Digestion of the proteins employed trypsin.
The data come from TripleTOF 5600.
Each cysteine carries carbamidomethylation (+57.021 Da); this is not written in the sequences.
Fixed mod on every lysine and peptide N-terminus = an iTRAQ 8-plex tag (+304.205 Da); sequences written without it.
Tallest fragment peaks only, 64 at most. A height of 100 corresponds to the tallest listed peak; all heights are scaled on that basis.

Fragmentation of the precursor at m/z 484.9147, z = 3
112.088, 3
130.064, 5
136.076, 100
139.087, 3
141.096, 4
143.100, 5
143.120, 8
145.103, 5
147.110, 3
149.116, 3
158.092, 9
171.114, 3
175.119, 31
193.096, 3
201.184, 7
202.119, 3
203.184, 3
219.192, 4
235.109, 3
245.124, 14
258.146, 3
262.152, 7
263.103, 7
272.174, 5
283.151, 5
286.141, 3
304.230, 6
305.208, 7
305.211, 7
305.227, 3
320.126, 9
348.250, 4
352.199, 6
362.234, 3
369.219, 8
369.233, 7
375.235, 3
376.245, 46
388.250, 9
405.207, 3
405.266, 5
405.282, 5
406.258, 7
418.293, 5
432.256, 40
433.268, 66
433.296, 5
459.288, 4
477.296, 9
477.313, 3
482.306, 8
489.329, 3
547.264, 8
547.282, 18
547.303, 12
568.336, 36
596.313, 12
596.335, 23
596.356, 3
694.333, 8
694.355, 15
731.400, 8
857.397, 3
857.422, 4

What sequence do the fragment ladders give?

Precursor at m/z 484.9147 and 3+, hence neutral mass 1451.722 Da.

y series | from C-terminus | start H2O + H+ (19.018):
y1 175.119: +156.101 = R
y2 262.152: +87.033 = S
y3 375.235: +113.083 = L/I
y4 432.256: +57.021 = G
y5 547.282: +115.026 = D
y6 694.355: +147.073 = F
y7 857.422: +163.067 = Y
From the last y ion to the intact peptide (MH+): 595.31 = a gap that could be Q + Y, after taking off the terminal +304.21

b ions, from the N-terminus, starting at a proton (1.007):
b1 376.245: +375.238 = A with the terminal +304.21
b2 433.268: +57.023 = G
b3 596.335: +163.067 = Y

The peptide AGYYFDGISR is the match, with a theoretical mass of 1451.735 Da. The masses do not tell L from I, so that choice is not read from the ladders.

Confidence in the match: 0.99
Annotation: 136.076 imm(Y), 433.268 b2+, 376.245 b1+, 432.256 y4+, 568.336 a3+, 175.119 y1+, 596.335 b3+, 547.282 y5+, 694.355 y6+, 245.124 y2-NH3+, 320.126 int. FDG, 158.092 y1-NH3+, 143.120 int. GI-CO, 262.152 y2+, 263.103 int. FD, 305.211 intact tag, 405.282 a2+, 348.250 a1+, 857.422 y7+, 286.141 int. DGI, 258.146 int. GIS, 375.235 y3+, 112.088 imm(R-NH3), 171.114 int. GI, 235.109 int. FD-CO